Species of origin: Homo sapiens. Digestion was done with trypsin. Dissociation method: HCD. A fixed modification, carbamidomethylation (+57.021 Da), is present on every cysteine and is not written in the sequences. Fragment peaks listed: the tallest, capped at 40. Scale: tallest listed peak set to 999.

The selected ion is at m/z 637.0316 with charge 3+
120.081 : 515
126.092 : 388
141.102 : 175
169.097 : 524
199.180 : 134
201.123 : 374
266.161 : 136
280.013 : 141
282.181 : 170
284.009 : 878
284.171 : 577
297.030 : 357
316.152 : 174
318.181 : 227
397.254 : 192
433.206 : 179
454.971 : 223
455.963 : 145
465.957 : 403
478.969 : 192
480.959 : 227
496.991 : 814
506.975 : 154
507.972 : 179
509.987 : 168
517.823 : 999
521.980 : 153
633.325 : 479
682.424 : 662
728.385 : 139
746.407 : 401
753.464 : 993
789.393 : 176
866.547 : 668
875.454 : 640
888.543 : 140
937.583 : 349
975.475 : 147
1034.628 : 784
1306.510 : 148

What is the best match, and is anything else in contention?
1) [Acetyl]-FKDSLLEPALASVVIHK (almost certain, 99%)

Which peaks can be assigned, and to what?
120.081 [imm. F]; 141.102 [int(PA-CO)]; 169.097 [int(PA)]; 201.123 [int(SL)]; 266.161 [y2-H2O]; 282.181 [int(PAL)]; 284.171 [y2]; 316.152 [int(DSL)]; 318.181 [b2]; 397.254 [y3]; 433.206 [b3]; 517.823 [y10++]; 633.325 [b5]; 682.424 [y6]; 746.407 [b6]; 753.464 [y7]; 866.547 [y8]; 875.454 [b7]; 937.583 [y9]; 1034.628 [y10]

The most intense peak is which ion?
The signal at m/z 517.823 corresponds to y10++, namely the last 10 residues (PALASVVIHK), charge 2+.